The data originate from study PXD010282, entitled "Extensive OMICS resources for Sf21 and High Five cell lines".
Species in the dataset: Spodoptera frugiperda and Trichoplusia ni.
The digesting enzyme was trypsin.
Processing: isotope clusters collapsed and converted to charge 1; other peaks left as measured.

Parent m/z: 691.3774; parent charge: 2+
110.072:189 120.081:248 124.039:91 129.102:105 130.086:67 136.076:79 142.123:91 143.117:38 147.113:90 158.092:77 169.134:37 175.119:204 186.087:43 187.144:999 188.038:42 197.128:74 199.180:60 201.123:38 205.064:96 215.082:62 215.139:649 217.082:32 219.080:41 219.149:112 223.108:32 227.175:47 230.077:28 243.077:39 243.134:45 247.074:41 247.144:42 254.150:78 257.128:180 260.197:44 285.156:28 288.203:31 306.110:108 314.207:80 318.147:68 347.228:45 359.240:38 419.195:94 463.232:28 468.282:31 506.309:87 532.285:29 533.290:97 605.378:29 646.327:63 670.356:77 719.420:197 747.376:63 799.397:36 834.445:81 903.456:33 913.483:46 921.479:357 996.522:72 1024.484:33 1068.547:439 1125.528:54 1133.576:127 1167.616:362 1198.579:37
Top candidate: TIVFSDNVFALR
Confidence: firm, 99%
Lower-ranked matches: -
PTMs: none | Formula: C64H100N16O18 | Theoretical neutral mass: 1380.7402 Da | Error: +0.1 ppm | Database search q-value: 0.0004 | Precursor neutral mass: 1380.740 Da | Stretches of unproven order: T1-I2
Labelled peaks:
120.081 imm(F)
158.092 y1-NH3
175.119 y1
187.144 a2
197.128 b2-H2O
215.139 b2
219.149 int VF-CO
230.077 int DN
247.144 int VF
288.203 y2
314.207 b3
359.240 y3
506.309 y4
605.378 y5
719.420 y6
834.445 y7
921.479 y8
1068.547 y9
1167.616 y10